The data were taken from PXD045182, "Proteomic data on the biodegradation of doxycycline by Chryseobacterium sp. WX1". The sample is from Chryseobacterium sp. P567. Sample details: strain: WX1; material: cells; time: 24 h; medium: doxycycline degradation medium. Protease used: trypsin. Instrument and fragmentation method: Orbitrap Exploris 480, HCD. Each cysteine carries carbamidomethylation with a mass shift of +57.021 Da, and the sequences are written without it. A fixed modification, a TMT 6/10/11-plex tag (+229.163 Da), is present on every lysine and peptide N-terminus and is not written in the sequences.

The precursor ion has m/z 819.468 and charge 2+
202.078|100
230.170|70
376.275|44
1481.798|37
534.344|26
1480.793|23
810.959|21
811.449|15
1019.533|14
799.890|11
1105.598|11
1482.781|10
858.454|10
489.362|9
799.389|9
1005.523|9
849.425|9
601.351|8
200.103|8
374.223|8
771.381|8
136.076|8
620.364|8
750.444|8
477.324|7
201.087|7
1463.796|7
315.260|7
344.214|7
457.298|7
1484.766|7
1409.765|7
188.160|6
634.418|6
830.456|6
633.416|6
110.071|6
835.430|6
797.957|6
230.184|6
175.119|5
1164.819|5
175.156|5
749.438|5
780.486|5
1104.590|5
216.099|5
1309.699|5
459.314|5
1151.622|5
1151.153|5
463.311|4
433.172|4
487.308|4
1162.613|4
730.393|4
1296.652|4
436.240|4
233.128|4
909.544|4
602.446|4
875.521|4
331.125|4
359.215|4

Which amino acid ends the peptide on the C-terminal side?
Lysine [K].

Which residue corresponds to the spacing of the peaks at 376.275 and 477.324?
The residue mass of threonine (T) is 101.048, which matches the gap of 101.049.

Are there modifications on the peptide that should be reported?
Modifications to report: none.

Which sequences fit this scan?
* GSLNEQFVGTK - 0.99

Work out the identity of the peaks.
whole tag at 230.170 | y1 at 376.275 | y3 at 534.344 | parent-NH3++ at 810.959 | b6 at 858.454 | b7 at 1005.523 | b4 at 601.351 | b2 at 374.223 | y2 at 477.324 | a6 at 830.456 | y4 at 633.416 | y5 at 780.486 | b8 at 1104.590 | a3 at 459.314 | y8 at 1151.622 | b3 at 487.308 | b5 at 730.393

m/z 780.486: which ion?
The peak at m/z 780.486 is assigned to y5, which represents the last 5 residues (FVGTK), charge 1+.

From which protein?
TolC family protein (EU348_18555, A0A411DRT3, Chryseobacterium indologenes), residues 120 to 130.

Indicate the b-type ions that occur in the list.
b2, b3, b4, b5, b6, b7 and b8.

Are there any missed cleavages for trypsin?
None were missed.